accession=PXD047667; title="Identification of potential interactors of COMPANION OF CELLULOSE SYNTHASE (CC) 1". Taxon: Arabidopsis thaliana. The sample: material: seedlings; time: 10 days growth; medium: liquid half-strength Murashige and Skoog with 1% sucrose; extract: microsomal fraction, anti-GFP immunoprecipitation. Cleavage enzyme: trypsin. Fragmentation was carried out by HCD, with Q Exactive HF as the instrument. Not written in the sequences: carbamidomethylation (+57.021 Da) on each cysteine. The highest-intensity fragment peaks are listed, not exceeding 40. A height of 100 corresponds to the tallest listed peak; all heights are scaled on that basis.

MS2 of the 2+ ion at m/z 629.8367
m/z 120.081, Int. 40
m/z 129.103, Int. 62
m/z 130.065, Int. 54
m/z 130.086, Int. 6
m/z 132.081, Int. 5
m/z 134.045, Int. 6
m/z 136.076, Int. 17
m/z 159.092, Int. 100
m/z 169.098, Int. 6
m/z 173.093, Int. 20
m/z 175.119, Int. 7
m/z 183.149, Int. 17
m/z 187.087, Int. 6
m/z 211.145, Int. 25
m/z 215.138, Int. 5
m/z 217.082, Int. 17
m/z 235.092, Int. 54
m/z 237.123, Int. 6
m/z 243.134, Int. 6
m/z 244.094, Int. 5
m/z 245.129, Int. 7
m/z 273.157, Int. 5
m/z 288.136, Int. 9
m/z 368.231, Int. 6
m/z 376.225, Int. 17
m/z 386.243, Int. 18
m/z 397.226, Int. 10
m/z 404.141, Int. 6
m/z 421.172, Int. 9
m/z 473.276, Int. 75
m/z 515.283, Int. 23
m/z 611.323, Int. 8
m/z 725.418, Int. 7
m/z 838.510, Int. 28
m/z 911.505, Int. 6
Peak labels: y1 +D (134.045), y2 +T (235.092), y3 +W (421.172), b3 +SGK (273.157), b4 +I (386.243), b5 +E (515.283), b7 +LP (725.418), b8 +L (838.510), y2-H2O (217.082), b4-H2O (368.231), internal PLW (397.226), imm W (159.092)
Proposed peptides:
1) SGKIELPLWTD (confidence 0.99)
Formula: C58H91N13O18 | Precursor mass error: -1.3 ppm | Share of listed intensity explained: 41% | Measured neutral mass: 1257.659 Da | Order not shown by the fragments: S1-K3, L6-P7